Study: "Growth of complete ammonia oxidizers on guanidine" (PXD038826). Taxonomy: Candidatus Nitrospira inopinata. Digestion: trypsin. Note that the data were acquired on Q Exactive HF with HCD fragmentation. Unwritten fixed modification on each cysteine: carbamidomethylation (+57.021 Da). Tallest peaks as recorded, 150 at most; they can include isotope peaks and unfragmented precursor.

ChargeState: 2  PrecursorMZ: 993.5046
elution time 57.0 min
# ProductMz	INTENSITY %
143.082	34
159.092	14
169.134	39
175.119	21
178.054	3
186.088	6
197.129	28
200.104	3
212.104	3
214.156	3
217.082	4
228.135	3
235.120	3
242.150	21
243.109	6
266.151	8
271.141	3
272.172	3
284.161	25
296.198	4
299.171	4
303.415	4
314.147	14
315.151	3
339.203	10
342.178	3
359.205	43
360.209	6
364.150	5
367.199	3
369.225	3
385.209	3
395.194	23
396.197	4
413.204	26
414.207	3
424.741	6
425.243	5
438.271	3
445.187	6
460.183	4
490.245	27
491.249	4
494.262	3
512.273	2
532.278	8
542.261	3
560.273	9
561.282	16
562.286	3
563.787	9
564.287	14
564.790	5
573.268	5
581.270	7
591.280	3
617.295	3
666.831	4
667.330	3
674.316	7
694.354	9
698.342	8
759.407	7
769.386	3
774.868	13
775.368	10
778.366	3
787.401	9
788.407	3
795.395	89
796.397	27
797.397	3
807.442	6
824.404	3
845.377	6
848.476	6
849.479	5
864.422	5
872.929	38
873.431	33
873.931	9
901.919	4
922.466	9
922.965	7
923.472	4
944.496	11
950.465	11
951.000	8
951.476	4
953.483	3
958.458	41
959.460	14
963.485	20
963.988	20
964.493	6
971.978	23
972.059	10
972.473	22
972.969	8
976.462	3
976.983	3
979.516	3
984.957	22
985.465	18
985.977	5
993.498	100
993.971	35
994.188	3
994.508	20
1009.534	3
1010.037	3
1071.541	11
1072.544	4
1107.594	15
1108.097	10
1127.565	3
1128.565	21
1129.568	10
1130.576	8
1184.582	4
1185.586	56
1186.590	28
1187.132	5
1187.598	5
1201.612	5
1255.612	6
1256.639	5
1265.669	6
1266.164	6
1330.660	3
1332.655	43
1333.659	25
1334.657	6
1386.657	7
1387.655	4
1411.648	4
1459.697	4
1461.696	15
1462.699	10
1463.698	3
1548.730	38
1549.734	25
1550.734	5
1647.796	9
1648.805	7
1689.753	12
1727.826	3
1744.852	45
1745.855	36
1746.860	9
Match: (carb)-VVPVSEFGGLYPHAMPSR 90%
Elemental formula: C90H136N24O25S | Calculated mass: 1984.9829 Da | Matched intensity: 66% | Backbone bonds with an ion: 16 of 17 | Protein: 2-methylcitrate dehydratase (prpD, A0A0S4KNH1) | Position in protein: 386-403 | Precursor neutral mass: 1984.995 Da | Order not fixed by the main ion series: P16-S17
Ions assigned: b1 (143.082); VP-CO internal (169.134); y1 (175.119); VP internal (197.129); a2 (214.156); SE internal (217.082); GGL internal (228.135); PH internal (235.120); b2 (242.150); PVS-H2O internal (266.151); PVS internal (284.161); VPV internal (296.198); b3 (339.203); y3-NH3 (342.178); y3 (359.205); y3+i (360.209); SEF internal (364.150); PVSE internal (413.204); PVSE internal+i (414.207); b4 (438.271); y4 (490.245); y4+i (491.249); PVSEF internal (560.273); y5 (561.282); y5+i (562.286); PVSEFG internal (617.295); y12(2+) (666.831); y12(2+)+i (667.330); y6 (698.342); y14(2+) (774.868); y14(2+)+i (775.368); y7-NH3 (778.366); y7 (795.395); y7+i (796.397); y7+2i (797.397); y15(2+) (824.404); y16-NH3(2+) (864.422); y16(2+) (872.929); y16(2+)+i (873.431); y16(2+)+2i (873.931); y17(2+) (922.466); y17(2+)+i (922.965); y17(2+)+2i (923.472); y8 (958.458); y8+i (959.460); precursor(2+) (993.498); y9 (1071.541); y9+i (1072.544); y10 (1128.565); y10+i (1129.568); y10+2i (1130.576); y11 (1185.586); y11+i (1186.590); y11+2i (1187.598); y12 (1332.655); y12+i (1333.659); y12+2i (1334.657); y13 (1461.696); y13+i (1462.699); y13+2i (1463.698); y14 (1548.730); y14+i (1549.734); y14+2i (1550.734); y15 (1647.796); y15+i (1648.805); y16-NH3 (1727.826); y16 (1744.852); y16+i (1745.855); y16+2i (1746.860)